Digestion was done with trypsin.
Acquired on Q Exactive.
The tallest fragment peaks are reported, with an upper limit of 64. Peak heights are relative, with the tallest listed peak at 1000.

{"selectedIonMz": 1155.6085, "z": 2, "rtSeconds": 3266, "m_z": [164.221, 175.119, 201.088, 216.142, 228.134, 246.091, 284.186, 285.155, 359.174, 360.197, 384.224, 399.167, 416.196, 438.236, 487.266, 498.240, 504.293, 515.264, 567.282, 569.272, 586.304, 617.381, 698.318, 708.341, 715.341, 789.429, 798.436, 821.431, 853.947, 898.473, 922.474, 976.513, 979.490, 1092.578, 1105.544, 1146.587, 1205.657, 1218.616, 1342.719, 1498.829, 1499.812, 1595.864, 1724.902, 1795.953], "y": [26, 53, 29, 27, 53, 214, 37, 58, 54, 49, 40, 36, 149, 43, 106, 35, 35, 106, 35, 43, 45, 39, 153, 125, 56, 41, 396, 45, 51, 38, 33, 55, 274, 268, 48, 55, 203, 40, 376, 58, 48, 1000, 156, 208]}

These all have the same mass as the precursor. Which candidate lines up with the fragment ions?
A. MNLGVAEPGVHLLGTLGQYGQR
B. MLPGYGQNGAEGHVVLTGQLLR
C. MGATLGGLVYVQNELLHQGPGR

Result: A, MNLGVAEPGVHLLGTLGQYGQR. Matched b and y ions: 24 for A, 1 for B and 1 for C.

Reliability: confident
Annotated peaks:
175.119 y1
201.088 internal-AE
228.134 internal-NL
246.091 b2
285.155 internal-NLG
359.174 b3
360.197 y3
384.224 internal-NLGV
399.167 b4-NH3
416.196 b4
487.266 a5
498.240 b5-NH3
504.293 internal-PGVHL
515.264 b5
569.272 b6-NH3
586.304 b6
698.318 b7-NH3
708.341 y6
715.341 b7
789.429 y15-H2O 2+
798.436 y15 2+
821.431 y7
853.947 y16-H2O 2+
898.473 y17 2+
922.474 y8
976.513 y19 2+
979.490 y9
1092.578 y10
1105.544 b11
1146.587 parent-H2O 2+
1205.657 y11
1218.616 b12
1342.719 y12
1498.829 y14
1595.864 y15
1724.902 y16
1795.953 y17